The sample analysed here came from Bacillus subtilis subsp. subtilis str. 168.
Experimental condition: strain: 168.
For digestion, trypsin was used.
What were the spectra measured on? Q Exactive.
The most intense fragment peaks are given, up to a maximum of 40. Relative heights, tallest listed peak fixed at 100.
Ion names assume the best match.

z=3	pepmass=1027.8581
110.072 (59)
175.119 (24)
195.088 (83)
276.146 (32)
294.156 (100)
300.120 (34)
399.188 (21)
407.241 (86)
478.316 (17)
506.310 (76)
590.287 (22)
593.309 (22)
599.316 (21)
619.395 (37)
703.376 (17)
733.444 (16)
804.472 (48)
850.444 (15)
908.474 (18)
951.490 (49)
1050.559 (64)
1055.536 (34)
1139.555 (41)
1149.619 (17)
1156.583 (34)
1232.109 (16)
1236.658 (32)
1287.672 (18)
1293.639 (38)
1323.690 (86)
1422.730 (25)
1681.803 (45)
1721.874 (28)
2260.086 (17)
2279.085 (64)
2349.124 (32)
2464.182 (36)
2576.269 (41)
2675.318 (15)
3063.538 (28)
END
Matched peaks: imm. H at 110.072, y1 at 175.119, b2 at 195.088, b3-18 at 276.146, b3 at 294.156, b4 at 407.241, a5 at 478.316, b5 at 506.310, y5 at 593.309, b6 at 619.395, b7 at 733.444, b8 at 804.472, y8 at 908.474, y9 at 1055.536, y21^2+ at 1139.555, y10 at 1156.583, y23^2+ at 1232.109, b13 at 1287.672, y11 at 1293.639, y15 at 1681.803, y21-18 at 2260.086, y22 at 2349.124, b25 at 2576.269, y25 at 2675.318
Ranking:
  HGVIVINAPNGNTISTAEHTFAMISSLMR (firm, 99%)
Mods: none; Bond coverage: 16 of 28; Source protein: D-3-phosphoglycerate dehydrogenase (serA, P35136); Position in protein: 84-112; Taxon: Bacillus subtilis; Neutral mass: 3080.552 Da